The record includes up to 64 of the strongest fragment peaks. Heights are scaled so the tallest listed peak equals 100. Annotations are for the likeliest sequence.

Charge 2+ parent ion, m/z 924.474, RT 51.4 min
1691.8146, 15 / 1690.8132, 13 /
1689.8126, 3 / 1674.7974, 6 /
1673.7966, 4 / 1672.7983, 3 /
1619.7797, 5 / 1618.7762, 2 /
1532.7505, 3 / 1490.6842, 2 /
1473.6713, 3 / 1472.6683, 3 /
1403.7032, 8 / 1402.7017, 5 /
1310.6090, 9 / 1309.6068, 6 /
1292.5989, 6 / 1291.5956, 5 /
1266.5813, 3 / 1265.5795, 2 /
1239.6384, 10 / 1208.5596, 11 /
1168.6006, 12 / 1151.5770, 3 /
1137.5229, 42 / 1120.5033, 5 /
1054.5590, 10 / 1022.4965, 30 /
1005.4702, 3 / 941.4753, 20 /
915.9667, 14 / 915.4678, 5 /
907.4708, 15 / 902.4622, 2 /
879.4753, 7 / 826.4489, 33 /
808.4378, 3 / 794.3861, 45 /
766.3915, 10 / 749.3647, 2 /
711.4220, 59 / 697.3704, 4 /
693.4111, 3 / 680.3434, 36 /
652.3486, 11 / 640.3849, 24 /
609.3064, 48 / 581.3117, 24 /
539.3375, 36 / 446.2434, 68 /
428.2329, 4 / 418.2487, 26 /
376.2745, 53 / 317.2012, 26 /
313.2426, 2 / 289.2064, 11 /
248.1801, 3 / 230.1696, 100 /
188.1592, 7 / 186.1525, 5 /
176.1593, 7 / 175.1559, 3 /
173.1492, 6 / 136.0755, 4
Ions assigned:
m/z 376.2745: y1 +K[TMT6plex]
m/z 539.3375: y2 +Y
m/z 640.3849: y3 +T
m/z 711.4220: y4 +A
m/z 826.4489: y5 +D
m/z 941.4753: y6 +D
m/z 1054.5590: y7 +L
m/z 1168.6006: y8 +N
m/z 1239.6384: y9 +A
m/z 1402.7017: y10 +Y
m/z 317.2012: b1 +[TMT6plex]-S
m/z 446.2434: b2 +E
m/z 609.3064: b3 +Y
m/z 680.3434: b4 +A
m/z 794.3861: b5 +N
m/z 907.4708: b6 +L
m/z 1022.4965: b7 +D
m/z 1137.5229: b8 +D
m/z 1208.5596: b9 +A
m/z 1309.6068: b10 +T
m/z 1472.6683: b11 +Y
m/z 693.4111: y4-18
m/z 808.4378: y5-18
m/z 1151.5770: y8-17
m/z 428.2329: b2-18
m/z 1005.4702: b7-17
m/z 1120.5033: b8-17
m/z 1291.5956: b10-18
m/z 289.2064: a1
m/z 418.2487: a2
m/z 581.3117: a3
m/z 652.3486: a4
m/z 766.3915: a5
m/z 879.4753: a6
m/z 915.4678: p-18(2+)
m/z 915.9667: p-17(2+)
m/z 136.0755: imm. Y
m/z 230.1696: whole tag
m/z 1292.5989: b10-18 isotope
m/z 1310.6090: b10 isotope
m/z 1403.7032: y10 isotope
m/z 1473.6713: b11 isotope
Candidates, best first:
1. [TMT6plex]-SEYANLDDATYK[TMT6plex], 0.99
Modified residues: a TMT 6/10/11-plex tag on the N-terminus and a TMT 6/10/11-plex tag on K12
Calculated mass: 1846.9355 Da
Intensity explained: 89%
Cleavages seen: 11 of 11
Observed mass: 1846.933 Da
Order not fixed by the main ion series: none

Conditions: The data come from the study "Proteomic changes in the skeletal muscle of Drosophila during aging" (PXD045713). Sample from Drosophila melanogaster. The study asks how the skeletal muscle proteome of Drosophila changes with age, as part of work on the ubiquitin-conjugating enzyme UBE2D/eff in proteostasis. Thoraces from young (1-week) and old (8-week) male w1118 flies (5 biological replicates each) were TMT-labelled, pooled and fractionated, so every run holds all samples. Recorded for this sample: run type: fraction series; strain: w1118; material: thorax (skeletal muscle), male; mixed conditions: age 1 week and 8 weeks; fraction: 5. Digest: trypsin. Fragment spectra were generated by HCD and measured on Orbitrap Fusion.